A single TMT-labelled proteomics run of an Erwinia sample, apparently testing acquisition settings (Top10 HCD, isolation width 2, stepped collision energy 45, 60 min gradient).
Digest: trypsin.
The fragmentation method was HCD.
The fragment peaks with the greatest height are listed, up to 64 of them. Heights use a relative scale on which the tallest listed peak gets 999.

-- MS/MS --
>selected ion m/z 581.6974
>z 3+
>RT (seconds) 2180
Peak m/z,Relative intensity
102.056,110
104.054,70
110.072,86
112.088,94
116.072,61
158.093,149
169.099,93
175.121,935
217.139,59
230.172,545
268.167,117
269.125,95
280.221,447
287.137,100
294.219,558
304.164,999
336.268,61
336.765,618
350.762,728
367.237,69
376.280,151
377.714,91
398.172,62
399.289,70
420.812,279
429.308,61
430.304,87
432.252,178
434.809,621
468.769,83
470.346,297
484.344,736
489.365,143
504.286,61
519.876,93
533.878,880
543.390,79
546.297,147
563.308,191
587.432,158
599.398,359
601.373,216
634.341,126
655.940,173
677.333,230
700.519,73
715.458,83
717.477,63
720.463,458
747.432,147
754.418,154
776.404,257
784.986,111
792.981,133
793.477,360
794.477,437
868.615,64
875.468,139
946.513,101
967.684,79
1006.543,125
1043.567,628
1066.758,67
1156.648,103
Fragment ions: 175.12 = y1 +R; 304.16 = y2 +E; 546.30 = y4 +LE; 677.33 = y5 +M; 776.40 = y6 +V; 875.47 = y7 +V; 946.51 = y8 +A; 1043.57 = y9 +P; 1156.65 = y10 +L; 587.43 = b1 +(+229.16)-K(+229.16); 294.22 = b1^2; 700.52 = b2 +L; 350.76 = b2^2; 399.29 = b3^2 +P; 868.62 = b4 +A; 434.81 = b4^2; 967.68 = b5 +V; 484.34 = b5^2; 1066.76 = b6 +V; 533.88 = b6^2; 599.40 = b7^2 +M; 655.94 = b8^2 +L; 720.46 = b9^2 +E; 784.99 = b10^2 +E; 158.09 = y1-17; 287.14 = y2-17; 169.10 = int PA; 268.17 = int PAV; 367.24 = int PAVV; 102.06 = E immonium; 104.05 = M immonium; 112.09 = R-17 immonium; 230.17 = whole tag
Shortlist:
- (+229.16)-K(+229.16)LPAVVMLEER (99%)
Share of listed intensity explained: 66% | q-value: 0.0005 | Neutral mass: 1742.070 Da